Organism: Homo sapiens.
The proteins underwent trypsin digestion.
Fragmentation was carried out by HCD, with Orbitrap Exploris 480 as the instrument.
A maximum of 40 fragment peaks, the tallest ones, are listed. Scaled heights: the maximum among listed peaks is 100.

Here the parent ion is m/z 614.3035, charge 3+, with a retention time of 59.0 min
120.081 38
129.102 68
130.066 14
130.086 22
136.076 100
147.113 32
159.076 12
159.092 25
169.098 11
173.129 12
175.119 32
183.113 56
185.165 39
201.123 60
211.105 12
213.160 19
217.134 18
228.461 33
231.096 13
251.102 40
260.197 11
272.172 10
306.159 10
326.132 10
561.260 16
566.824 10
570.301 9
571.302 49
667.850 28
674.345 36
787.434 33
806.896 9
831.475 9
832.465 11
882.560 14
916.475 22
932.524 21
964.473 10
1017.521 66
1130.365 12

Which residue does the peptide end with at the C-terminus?
Lysine (K).

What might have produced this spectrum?
- EVDYSDSLTEKQWLK: near certain, 99%

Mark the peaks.
147.11	y1
260.20	y2
831.48	y6
932.52	y7
566.82	y9^2+
667.85	y11^2+
806.90	y13^2+
129.10	y1-18
130.09	y1-17
211.11	b2-18
326.13	b3-18
201.12	a2
136.08	imm(Y)
159.09	imm(W)

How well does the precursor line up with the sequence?
Against the calculated m/z of 614.3036, the error is -0.2 ppm.

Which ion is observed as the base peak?
That peak, m/z 136.076, is imm(Y): the immonium ion of tyrosine.

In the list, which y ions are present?
y1, y2, y6, y7, y9, y11 and y13.

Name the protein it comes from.
SWI/SNF-related matrix-associated actin-dependent regulator of chromatin subfamily A member 4 (SMARCA4, P51532), residues 1376 to 1390.